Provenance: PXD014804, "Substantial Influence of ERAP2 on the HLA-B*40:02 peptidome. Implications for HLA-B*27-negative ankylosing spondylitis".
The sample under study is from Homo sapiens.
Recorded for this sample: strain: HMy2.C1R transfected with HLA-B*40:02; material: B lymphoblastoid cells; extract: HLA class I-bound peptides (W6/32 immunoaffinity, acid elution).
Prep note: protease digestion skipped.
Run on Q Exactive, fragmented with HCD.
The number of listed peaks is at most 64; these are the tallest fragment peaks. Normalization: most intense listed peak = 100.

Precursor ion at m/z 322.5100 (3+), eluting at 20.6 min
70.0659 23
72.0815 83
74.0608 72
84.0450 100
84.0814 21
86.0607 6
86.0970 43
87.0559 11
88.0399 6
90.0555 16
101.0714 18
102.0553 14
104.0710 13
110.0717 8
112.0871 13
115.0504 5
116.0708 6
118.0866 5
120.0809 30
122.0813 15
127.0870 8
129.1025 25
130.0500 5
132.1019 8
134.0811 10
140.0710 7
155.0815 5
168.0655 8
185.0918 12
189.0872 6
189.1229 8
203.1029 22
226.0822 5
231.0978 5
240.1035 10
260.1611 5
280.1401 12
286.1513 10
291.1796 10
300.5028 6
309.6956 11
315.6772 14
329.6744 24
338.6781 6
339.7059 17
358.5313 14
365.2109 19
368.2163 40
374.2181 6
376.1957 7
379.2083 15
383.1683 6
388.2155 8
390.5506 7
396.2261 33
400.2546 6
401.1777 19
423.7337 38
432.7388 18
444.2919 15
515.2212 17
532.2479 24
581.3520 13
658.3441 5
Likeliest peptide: TEGPHRVVA (very strong, 99%)
Calculated monoisotopic mass: 964.5090 Da; Species: Homo sapiens; Observed mass: 964.508 Da; Order not fixed by the main ion series: R6-V7
Matched peaks:
* 70.07 = immonium P
* 72.08 = immonium V
* 74.06 = a1
* 84.05 = immonium E-H2O
* 90.06 = y1
* 102.06 = immonium E
* 110.07 = immonium H
* 112.09 = immonium R-NH3
* 189.12 = y2
* 203.10 = a2
* 231.10 = b2
* 291.18 = y5²⁺
* 339.71 = y6²⁺
* 368.22 = y7²⁺
* 423.73 = y8-H2O²⁺
* 432.74 = y8²⁺
* 444.29 = y4
* 581.35 = y5